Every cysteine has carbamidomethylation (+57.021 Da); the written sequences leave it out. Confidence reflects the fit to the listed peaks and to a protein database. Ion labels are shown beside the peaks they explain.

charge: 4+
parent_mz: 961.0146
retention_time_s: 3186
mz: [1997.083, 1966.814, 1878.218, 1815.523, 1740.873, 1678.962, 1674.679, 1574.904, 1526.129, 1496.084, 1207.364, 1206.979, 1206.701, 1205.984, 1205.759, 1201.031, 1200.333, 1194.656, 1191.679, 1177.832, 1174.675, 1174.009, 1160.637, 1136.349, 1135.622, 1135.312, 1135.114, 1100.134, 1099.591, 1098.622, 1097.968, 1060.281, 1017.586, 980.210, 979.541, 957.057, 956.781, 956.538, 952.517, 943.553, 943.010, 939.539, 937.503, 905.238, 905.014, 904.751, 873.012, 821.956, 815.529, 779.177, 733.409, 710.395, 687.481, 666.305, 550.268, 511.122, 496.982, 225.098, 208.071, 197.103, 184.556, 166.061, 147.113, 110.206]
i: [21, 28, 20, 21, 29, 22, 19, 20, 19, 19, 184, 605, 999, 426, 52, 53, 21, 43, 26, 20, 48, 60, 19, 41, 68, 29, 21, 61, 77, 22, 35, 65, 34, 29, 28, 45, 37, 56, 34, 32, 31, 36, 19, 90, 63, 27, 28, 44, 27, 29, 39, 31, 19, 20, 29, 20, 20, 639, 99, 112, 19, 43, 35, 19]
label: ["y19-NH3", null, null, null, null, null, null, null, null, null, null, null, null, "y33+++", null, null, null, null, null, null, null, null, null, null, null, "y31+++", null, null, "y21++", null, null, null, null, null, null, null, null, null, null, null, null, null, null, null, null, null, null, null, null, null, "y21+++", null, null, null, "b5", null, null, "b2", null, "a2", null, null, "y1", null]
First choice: SHPDLLQLPRDLEQPSQAAGINLEIIRSEASSNLK isolated at M+1 (55%); else something unlisted (45%)
Precursor neutral mass: 3840.029 Da (M+1 peak)

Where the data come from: Organism of origin: Homo sapiens. The digesting enzyme was trypsin. These are HCD spectra.